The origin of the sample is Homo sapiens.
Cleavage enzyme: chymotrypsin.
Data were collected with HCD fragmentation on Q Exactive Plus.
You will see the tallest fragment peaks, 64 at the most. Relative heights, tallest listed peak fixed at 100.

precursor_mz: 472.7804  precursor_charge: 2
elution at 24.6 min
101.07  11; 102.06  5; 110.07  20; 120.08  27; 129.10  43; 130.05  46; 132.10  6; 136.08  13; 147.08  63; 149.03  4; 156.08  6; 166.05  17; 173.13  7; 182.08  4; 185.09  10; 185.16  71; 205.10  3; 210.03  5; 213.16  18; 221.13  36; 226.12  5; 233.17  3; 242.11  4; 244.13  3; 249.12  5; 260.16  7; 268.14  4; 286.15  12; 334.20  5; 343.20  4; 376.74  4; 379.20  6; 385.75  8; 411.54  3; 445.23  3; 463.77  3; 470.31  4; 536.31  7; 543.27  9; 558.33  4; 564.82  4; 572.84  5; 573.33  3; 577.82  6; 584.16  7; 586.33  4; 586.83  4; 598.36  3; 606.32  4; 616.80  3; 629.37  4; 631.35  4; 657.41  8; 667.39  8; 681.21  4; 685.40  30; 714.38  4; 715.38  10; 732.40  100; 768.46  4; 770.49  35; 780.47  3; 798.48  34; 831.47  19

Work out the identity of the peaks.
147.08 is y1, 260.16 is y2, 631.35 is y5, 732.40 is y6, 831.47 is y7, 213.16 is b2, 470.31 is b4, 598.36 is b5, 685.40 is b6, 343.20 is b6++, 798.48 is b7, 130.05 is y1-NH3, 714.38 is y6-H2O, 715.38 is y6-NH3, 667.39 is b6-H2O, 334.20 is b6-H2O++, 780.47 is b7-H2O, 185.16 is a2, 770.49 is a7, 463.77 is precursor-H2O++, 101.07 is immonium Q

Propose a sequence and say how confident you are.
1. LVTRQSLQ (confidence 0.99)

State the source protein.
Tax1-binding protein 3 (TAX1BP3, O14907), residues 108 to 115.

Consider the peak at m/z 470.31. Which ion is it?
The peak at m/z 470.31 is assigned to b4, which represents the first 4 residues (LVTR), charge 1+.

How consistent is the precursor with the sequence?
Against the calculated m/z of 472.7798, the error is +1.2 ppm.